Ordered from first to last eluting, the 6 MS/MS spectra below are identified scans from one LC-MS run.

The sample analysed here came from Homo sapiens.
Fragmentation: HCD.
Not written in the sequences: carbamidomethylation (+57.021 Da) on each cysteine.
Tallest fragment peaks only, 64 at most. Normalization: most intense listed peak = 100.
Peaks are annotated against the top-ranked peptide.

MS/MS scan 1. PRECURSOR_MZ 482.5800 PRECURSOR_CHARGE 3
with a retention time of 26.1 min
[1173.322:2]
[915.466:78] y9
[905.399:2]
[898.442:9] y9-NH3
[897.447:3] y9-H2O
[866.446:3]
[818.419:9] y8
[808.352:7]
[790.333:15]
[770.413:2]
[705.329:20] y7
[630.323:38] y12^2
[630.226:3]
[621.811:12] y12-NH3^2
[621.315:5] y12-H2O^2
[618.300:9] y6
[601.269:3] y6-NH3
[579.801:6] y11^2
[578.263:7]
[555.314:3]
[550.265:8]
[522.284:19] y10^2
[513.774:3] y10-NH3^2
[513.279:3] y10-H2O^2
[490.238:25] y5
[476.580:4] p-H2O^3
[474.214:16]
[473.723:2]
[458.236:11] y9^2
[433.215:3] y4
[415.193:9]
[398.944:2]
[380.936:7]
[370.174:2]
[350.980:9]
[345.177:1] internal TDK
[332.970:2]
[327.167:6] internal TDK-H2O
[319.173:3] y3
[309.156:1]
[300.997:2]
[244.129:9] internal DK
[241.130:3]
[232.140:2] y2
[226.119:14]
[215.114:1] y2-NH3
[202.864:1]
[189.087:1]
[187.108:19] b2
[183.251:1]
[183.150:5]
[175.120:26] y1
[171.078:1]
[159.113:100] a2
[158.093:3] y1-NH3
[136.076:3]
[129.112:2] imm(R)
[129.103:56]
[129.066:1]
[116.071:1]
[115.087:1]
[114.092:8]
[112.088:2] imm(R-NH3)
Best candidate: SVTDKPLSQGNSGR
ID confidence: fairly confident, 90%
PTMs: none
Calculated mass: 1444.7270 Da
Intensity explained: 68%
Protein: SPARC-related modular calcium-binding protein 1 (SMOC1, Q9H4F8)

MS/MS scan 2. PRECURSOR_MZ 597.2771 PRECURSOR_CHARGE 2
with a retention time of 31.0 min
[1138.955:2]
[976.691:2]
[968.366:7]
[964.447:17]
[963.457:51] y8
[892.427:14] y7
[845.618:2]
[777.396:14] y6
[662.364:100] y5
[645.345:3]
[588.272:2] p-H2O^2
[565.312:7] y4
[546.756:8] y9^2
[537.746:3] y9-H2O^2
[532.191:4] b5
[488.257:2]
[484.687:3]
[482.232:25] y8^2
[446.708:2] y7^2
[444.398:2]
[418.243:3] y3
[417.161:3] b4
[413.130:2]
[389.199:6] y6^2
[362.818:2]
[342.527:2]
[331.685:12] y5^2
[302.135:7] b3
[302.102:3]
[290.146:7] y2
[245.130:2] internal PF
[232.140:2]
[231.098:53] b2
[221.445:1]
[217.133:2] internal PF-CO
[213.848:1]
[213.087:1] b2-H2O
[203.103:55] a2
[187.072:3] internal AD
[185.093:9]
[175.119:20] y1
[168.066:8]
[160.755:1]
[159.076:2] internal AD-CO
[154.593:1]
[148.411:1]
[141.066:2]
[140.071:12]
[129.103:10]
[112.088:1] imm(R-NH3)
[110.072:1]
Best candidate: TEADDPFKDR
ID confidence: confident, 99%
PTMs: none
Calculated mass: 1192.5360 Da
Intensity explained: 80%
Protein: SPARC-related modular calcium-binding protein 1 (SMOC1, Q9H4F8)

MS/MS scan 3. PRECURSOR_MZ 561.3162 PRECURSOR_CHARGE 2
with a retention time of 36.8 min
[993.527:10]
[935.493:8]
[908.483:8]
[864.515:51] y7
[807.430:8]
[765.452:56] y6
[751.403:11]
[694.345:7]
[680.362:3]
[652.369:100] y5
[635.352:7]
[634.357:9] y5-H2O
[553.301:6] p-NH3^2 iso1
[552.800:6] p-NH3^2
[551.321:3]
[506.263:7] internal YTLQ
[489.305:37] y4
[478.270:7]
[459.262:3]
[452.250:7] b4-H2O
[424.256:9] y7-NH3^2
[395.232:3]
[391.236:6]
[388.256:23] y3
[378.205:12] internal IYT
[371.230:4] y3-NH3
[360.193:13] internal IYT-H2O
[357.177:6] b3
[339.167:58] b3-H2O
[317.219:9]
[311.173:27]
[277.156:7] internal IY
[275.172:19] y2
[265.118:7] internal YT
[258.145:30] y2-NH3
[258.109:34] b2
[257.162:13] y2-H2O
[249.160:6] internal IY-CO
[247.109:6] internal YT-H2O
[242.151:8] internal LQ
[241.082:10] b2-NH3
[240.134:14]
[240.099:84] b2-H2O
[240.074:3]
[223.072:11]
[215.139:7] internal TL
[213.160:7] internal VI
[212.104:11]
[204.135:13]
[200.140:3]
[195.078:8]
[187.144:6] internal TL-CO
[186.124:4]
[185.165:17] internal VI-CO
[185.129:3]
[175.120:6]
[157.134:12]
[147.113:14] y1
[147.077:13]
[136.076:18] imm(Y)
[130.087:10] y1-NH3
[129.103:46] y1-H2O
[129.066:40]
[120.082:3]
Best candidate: EQVIYTLQK
ID confidence: confident, 99%
PTMs: none
Calculated mass: 1120.6128 Da
Intensity explained: 74%
Protein: E3 ubiquitin-protein ligase UBR2 (UBR2, Q8IWV8)

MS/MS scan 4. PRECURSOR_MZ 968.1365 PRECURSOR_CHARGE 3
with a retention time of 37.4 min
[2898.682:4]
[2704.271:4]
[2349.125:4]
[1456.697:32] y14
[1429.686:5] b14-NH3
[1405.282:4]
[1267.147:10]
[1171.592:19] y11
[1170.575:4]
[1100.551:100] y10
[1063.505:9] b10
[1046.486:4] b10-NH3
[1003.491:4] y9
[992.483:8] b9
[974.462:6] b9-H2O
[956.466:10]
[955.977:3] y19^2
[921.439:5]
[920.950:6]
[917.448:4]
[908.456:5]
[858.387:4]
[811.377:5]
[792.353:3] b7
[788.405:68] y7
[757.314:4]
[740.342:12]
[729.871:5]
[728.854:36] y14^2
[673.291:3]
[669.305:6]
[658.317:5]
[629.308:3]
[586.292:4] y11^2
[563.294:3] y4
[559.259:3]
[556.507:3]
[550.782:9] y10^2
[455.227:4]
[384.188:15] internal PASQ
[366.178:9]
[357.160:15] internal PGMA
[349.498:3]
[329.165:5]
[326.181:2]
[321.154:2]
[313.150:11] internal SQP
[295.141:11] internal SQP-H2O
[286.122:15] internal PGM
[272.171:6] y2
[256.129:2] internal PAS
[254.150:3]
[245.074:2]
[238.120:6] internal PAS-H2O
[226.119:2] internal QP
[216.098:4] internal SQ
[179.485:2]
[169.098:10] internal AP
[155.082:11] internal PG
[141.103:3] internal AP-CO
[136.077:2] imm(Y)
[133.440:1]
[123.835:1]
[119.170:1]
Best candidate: TSQPTNYTVAPASQPGMAPSQPGAYQPR
ID confidence: fairly confident, 90%
PTMs: none
Calculated mass: 2901.3716 Da
Intensity explained: 75%
Protein: Protein TFG (TFG, Q92734)

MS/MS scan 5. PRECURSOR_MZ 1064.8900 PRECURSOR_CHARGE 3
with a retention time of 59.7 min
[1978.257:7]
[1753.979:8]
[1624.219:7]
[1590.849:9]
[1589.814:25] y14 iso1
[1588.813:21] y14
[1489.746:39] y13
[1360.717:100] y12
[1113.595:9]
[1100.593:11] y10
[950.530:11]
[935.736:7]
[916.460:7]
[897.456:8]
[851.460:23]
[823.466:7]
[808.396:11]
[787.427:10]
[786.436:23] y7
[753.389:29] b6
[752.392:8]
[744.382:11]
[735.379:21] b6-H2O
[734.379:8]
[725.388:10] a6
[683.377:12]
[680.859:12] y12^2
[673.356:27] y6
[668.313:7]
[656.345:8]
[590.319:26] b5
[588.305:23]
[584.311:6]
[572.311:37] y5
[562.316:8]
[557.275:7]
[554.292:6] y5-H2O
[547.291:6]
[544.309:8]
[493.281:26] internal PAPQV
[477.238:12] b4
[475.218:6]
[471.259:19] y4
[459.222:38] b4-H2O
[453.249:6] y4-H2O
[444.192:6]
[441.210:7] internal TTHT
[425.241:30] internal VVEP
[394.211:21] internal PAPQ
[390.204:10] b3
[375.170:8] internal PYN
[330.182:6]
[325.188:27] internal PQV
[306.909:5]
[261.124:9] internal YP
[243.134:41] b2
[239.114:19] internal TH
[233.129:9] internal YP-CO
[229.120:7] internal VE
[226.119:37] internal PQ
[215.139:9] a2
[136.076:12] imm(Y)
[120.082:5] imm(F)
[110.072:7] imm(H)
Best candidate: LEFSIYPAPQVSTAVVEPYNSILTTHTTL at M+1
ID confidence: fairly confident, 85%
PTMs: none
Calculated mass: 3190.6438 Da
Intensity explained: 74%

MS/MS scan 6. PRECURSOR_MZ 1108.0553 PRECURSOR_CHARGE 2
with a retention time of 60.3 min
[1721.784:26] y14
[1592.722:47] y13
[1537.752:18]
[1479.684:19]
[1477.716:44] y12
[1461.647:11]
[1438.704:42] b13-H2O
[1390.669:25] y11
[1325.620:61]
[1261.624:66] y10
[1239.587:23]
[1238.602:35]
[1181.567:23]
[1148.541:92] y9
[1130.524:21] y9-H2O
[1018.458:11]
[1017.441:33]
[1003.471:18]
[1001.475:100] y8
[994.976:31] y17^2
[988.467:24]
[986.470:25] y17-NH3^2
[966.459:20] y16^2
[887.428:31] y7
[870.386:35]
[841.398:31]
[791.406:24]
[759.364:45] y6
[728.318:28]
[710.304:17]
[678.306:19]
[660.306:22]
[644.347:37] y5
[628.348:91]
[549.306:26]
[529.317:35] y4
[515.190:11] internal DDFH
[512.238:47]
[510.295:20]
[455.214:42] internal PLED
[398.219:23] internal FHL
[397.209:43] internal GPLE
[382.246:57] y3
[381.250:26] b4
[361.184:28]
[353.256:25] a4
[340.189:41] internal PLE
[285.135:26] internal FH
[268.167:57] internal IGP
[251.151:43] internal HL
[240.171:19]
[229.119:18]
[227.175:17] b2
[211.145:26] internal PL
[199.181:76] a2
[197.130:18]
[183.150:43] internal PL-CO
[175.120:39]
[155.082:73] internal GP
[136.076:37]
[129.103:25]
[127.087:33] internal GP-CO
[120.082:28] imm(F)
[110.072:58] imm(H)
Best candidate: IIGPLEDSELFNQDDFHLL
ID confidence: confident, 99%
PTMs: none
Calculated mass: 2214.0845 Da
Intensity explained: 64%
Protein: UDP-glucose:glycoprotein glucosyltransferase 1 (UGGT1, Q9NYU2)